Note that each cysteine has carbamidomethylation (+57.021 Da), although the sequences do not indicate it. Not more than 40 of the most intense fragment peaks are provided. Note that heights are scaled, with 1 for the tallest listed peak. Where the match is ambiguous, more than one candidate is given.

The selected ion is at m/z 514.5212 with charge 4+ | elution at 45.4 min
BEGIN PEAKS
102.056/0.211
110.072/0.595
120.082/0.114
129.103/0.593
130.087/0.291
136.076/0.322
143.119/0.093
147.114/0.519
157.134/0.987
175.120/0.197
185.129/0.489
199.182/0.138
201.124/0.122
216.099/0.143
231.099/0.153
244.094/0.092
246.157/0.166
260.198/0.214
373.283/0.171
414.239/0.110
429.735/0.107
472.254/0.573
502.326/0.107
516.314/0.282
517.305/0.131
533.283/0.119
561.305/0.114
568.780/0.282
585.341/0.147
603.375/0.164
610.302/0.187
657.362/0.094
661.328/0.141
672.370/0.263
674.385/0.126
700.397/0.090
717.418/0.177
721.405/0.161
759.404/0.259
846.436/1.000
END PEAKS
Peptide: KGDIVAHHYDTTNTELIK
Probability correct: 99%
PTMs: none; Precursor mass error: +6.0 ppm; Bonds covered: 10 of 17; Neutral mass: 2054.056 Da
Marked peaks:
  110.072 immonium H
  129.103 y1-H2O
  147.114 y1
  136.076 immonium Y
  130.087 y1-NH3
  568.780 b10(2+)
  260.198 y2
  102.056 immonium E
  610.302 b11-H2O(2+)
  717.418 y6
  373.283 y3
  603.375 y5
  721.405 b7
  414.239 b4
  502.326 y4
  429.735 b8(2+)
  700.397 y6-NH3

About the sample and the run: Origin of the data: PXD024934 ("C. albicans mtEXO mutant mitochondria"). The sample under study is from Candida albicans. Conditions of this sample: material: isolated mitochondria; extract: FASP trypsin digest. Enzyme: trypsin. The instrument in this experiment was LTQ Orbitrap Elite; ions were fragmented by HCD.